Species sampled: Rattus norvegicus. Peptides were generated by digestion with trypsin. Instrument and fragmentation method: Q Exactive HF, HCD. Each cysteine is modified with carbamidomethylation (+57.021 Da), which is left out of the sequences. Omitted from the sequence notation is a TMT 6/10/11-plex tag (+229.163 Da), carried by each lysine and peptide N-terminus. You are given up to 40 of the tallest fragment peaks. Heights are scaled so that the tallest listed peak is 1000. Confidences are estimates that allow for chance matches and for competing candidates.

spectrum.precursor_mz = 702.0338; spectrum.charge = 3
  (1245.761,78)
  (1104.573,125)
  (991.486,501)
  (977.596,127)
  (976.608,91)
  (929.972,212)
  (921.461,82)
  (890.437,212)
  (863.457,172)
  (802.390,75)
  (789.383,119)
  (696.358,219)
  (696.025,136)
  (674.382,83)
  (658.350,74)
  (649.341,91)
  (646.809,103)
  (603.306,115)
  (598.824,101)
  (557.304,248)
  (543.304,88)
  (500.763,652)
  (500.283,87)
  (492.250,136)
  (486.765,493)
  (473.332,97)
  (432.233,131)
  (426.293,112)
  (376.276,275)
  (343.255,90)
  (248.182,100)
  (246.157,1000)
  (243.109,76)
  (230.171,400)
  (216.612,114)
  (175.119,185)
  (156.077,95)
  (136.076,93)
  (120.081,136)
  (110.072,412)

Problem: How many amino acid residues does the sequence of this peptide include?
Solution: The peptide has 15 residues.

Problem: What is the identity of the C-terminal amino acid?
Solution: Arginine, written R.

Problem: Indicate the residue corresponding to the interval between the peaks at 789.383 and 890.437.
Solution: The separation is 101.054, consistent with threonine (T) at residue mass 101.048.

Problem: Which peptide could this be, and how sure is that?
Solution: RDTFNHLTTWLEDAR
Match confidence: almost certain, 99%

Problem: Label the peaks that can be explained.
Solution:
175.119,y1
246.157,y2
603.306,y5
789.383,y6
890.437,y7
991.486,y8
1104.573,y9
802.390,y13²⁺
863.457,b5
432.233,b5²⁺
500.763,b6²⁺
557.304,b7²⁺
658.350,b9²⁺
929.972,b13²⁺
492.250,b6-NH3²⁺
598.824,b8-H2O²⁺
649.341,b9-H2O²⁺
921.461,b13-NH3²⁺
696.025,prec-H2O³⁺
696.358,prec-NH3³⁺
110.072,imm H
120.081,imm F
230.171,intact tag

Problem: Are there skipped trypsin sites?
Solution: It contains 1, located after R1.

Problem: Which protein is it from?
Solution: Ras-related protein Rab-2A (Rab2a, P05712), residues 91 to 105; it is shared, with other genes numbering 1.